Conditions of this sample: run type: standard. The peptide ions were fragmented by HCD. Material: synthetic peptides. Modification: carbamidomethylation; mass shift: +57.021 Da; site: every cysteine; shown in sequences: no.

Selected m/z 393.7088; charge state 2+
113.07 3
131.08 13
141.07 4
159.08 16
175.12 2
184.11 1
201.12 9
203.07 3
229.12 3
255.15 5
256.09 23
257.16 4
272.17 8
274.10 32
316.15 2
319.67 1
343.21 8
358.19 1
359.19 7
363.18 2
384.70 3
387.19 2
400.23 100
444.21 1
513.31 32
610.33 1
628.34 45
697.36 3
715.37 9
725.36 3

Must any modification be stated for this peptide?
No, none.

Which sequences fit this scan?
ASDLGAPR
Probability: 99%
Alternatives: none close

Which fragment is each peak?
131.08: a(2)
141.07: b(2)-H2O
159.08: b(2)
175.12: y(1)
201.12: internal DL-CO
203.07: internal SD
229.12: internal DL
255.15: y(2)-NH3
256.09: b(3)-H2O
257.16: y(5)++
272.17: y(2)
274.10: b(3)
316.15: internal SDL
343.21: y(3)
358.19: y(7)++
359.19: a(4)
384.70: parent-H2O++
387.19: b(4)
400.23: y(4)
444.21: b(5)
513.31: y(5)
610.33: y(6)-H2O
628.34: y(6)
697.36: y(7)-H2O
715.37: y(7)

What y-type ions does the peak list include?
y1, y2, y3, y4, y5, y6 and y7.

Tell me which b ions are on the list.
b2, b3, b4 and b5.